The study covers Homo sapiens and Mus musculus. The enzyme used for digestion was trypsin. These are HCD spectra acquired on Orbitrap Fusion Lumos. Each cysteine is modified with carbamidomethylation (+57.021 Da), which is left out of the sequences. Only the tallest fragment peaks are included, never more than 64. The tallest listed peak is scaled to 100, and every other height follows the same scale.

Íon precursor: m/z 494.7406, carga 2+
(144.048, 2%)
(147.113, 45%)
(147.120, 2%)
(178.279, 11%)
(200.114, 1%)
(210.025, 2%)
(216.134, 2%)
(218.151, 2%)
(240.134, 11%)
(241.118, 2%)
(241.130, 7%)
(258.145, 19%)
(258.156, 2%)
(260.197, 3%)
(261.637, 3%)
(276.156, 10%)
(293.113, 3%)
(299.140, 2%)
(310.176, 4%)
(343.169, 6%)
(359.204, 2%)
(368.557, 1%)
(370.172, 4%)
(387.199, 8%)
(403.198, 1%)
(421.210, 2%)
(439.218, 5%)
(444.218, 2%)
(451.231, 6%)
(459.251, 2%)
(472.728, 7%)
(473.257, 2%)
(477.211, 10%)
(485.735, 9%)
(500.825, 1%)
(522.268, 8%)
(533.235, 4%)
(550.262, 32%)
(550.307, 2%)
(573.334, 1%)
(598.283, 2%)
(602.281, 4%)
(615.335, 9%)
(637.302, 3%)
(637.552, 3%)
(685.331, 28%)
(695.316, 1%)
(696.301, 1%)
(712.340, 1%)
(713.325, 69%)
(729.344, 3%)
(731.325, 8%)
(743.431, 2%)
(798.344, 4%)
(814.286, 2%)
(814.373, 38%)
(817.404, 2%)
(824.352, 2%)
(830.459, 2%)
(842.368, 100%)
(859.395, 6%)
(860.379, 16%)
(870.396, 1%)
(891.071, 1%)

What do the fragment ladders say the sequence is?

The precursor has m/z 494.7406 and charge 2+, which gives a neutral mass of 987.467 Da.

y series, C-terminal end first, starting from the mass of water plus a proton (19.018):
y1 147.113: +128.095 = K
y2 276.156: +129.043 = E
y3 439.218: +163.062 = Y
y4 602.281: +163.063 = Y
y5 731.325: +129.044 = E
Last y ion to whole peptide (MH+): 257.15 = a gap consistent with E + K, or R + T

The b-ion series, read from the N-terminus, with a start of 1.007 (one proton):
b2 258.156: +257.149 = a gap consistent with E + K, or R + T
b3 387.199: +129.043 = E
b4 550.262: +163.063 = Y
b5 713.325: +163.063 = Y
b6 842.368: +129.043 = E
Gap from the last b ion to MH+ - H2O: 128.10 = K

Together the steps give [257.149 Da]EYYEK, with each open stretch written as its mass.

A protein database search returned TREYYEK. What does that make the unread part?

The gap of 257.149 is TR, calculated 257.149.
Whole peptide: calculated 987.466 Da, measured 987.467.

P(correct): 99%
Fragment annotation: y1 (147.113), b2-NH3 (241.130), y2-H2O (258.145), b2 (258.156), y2 (276.156), int EY (293.113), a3 (359.204), b3-NH3 (370.172), b3 (387.199), y3-H2O (421.210), y3 (439.218), y6^2 (444.218), precursor-H2O^2 (485.735), a4 (522.268), b4-NH3 (533.235), b4 (550.262), y4 (602.281), a5 (685.331), b5-H2O (695.316), b5-NH3 (696.301), b5 (713.325), y5 (731.325), a6 (814.373), b6-H2O (824.352), b6 (842.368), y6-NH3 (870.396)